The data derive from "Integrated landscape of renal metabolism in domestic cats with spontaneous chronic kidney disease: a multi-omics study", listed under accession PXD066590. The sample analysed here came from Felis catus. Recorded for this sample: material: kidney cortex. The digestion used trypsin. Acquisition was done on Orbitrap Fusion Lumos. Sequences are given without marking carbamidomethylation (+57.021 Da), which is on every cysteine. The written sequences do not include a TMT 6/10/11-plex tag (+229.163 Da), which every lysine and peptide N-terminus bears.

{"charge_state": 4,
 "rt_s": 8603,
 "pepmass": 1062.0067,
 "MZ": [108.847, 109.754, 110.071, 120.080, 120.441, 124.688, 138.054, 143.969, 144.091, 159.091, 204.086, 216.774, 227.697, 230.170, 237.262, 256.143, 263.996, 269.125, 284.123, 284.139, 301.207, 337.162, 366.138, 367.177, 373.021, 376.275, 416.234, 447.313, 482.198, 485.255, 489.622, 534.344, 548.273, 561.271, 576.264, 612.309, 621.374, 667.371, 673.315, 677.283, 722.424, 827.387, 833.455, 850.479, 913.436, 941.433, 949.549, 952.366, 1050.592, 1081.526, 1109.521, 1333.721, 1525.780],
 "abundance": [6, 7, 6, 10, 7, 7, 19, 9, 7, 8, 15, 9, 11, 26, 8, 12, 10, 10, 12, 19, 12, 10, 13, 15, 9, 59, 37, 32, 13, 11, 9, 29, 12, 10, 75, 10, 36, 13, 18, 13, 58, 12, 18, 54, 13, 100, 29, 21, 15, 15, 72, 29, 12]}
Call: ADCPPGNPAPGNNSGLGATEAEEDFVDPWTVQTSSAK, 90%
Modifications: only the fixed ones | Precursor error: -0.8 ppm | Explained intensity: 76% | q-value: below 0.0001 | Protein: Tryptophan--tRNA ligase, cytoplasmic (WARS1, A0ABI7XNA1) | Order not fixed by the main ion series: P5-G6, P8-A9, P10-D27, P28-W29
Peak labels:
ion	m/z
imm(F)	120.080
imm(W)	159.091
whole tag	230.170
internal PW-28	256.143
internal PGN	269.125
internal PW	284.139
b(1)	301.207
y(1)	376.275
b(2)	416.234
y(2)	447.313
y(3)	534.344
a(3)	548.273
b(3)	576.264
internal PWTVQ	612.309
y(4)	621.374
y(10)^2+	667.371
b(4)	673.315
y(5)	722.424
b(6)	827.387
y(6)-17	833.455
y(6)	850.479
a(7)	913.436
b(7)	941.433
y(7)	949.549
y(8)	1050.592
a(9)	1081.526
b(9)	1109.521
y(10)	1333.721